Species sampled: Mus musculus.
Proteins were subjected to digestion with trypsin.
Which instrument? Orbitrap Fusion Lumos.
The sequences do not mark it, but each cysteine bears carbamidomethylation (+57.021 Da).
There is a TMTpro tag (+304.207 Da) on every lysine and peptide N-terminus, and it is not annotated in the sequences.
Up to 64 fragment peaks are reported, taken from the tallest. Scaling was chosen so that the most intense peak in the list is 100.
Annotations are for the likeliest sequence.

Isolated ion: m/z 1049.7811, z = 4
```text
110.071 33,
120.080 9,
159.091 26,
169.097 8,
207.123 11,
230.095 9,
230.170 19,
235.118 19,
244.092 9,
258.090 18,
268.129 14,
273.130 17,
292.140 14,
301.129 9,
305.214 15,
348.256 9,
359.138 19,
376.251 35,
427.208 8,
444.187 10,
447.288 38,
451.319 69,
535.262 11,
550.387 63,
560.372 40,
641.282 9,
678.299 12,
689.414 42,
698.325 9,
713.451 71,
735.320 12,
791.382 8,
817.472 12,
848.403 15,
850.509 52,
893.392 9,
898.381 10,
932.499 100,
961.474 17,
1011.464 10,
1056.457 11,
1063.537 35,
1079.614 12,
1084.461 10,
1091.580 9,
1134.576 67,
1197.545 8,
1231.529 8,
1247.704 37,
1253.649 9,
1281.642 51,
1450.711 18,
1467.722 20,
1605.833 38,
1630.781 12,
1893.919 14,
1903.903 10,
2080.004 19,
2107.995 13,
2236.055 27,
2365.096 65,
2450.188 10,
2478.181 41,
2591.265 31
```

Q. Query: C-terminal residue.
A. Residue: lysine (K).

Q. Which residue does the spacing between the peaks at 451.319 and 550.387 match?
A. Spacing 99.068 -> valine (V), residue mass 99.068.

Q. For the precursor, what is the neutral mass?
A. 4195.095 Da. Working: subtract the proton mass 1.00728 from the m/z, then multiply by 4.

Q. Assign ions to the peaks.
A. b6 at 932.499, y3 at 713.451, y1 at 451.319, b8 at 1134.576, b17 at 2365.096, y2 at 550.387, y4 at 850.509, b9 at 1281.642, b4 at 689.414, b18 at 2478.181, b3 at 560.372, y11 at 1605.833, b2 at 447.288, y8 at 1247.704, b7 at 1063.537, b1 at 376.251, imm. H at 110.071, b19 at 2591.265, b16 at 2236.055, imm. W at 159.091, b10 at 1467.722, a15 at 2080.004, int PCT at 359.138, int PH at 235.118, int PC at 258.090, tag ion at 305.214, int GPH at 292.140, b15 at 2107.995, b5 at 817.472, y6 at 1079.614, b11 at 1630.781, int PHWQE at 678.299, int PH-28 at 207.123, int PATQH at 535.262, a18 at 2450.188, int WQE at 444.187, b14-18 at 1903.903, a1 at 348.256, int HY at 301.129, a9 at 1253.649, int PATQHY at 698.325, int QD at 244.092, imm. F at 120.080, int PC-28 at 230.095, int PHWQEI at 791.382, int PA at 169.097

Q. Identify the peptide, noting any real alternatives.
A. AALEQDMAFWYGPHWQEIIPCTPATQHYVK
Chance of being right: 0.99

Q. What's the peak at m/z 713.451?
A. At m/z 713.451: y3, corresponding to the last 3 residues (YVK), charge 1+.